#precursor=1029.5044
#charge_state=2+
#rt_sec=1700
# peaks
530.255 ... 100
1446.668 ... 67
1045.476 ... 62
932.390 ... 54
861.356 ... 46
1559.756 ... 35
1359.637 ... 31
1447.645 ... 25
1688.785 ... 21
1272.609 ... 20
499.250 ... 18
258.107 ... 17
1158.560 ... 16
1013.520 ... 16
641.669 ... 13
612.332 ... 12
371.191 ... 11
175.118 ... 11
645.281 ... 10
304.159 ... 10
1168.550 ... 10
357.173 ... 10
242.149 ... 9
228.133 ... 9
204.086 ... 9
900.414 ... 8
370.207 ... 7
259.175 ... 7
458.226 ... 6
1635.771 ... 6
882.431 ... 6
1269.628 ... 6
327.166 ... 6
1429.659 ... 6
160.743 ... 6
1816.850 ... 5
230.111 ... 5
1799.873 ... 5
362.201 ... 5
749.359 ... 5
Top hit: AAVQELSSNILASEDPEER
Probability: 99%
Formula: C85H140N24O35 | Monoisotopic mass: 2056.9913 Da | Share of listed intensity explained: 85% | Bond coverage: 14 of 18 | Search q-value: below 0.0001 | Measured neutral mass: 2056.994 Da | Order taken from the database: A1-V3, S13-E14, P16-E17
Matched peaks:
530.255: y4
1446.668: y13
1045.476: y9
932.390: y8
861.356: y7
1559.756: y14
1359.637: y12
1688.785: y15
1272.609: y11
499.250: b5
258.107: int. QE
1158.560: y10
1013.520: b10
612.332: b6
371.191: int. QEL
175.118: y1
645.281: y5
304.159: y2
357.173: int. VQE
242.149: b3
228.133: int. VQ
900.414: y16-NH3^2
370.207: b4
458.226: int. QELS
882.431: b9-H2O
1816.850: y16
230.111: int. QE-CO

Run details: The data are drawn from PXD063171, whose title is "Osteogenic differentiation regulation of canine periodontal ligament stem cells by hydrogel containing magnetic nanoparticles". Organism: Canis lupus lupus. Experimental condition: material: periodontal ligament stem cells. Enzymatic digestion was performed using trypsin. The peptides were measured on Q Exactive.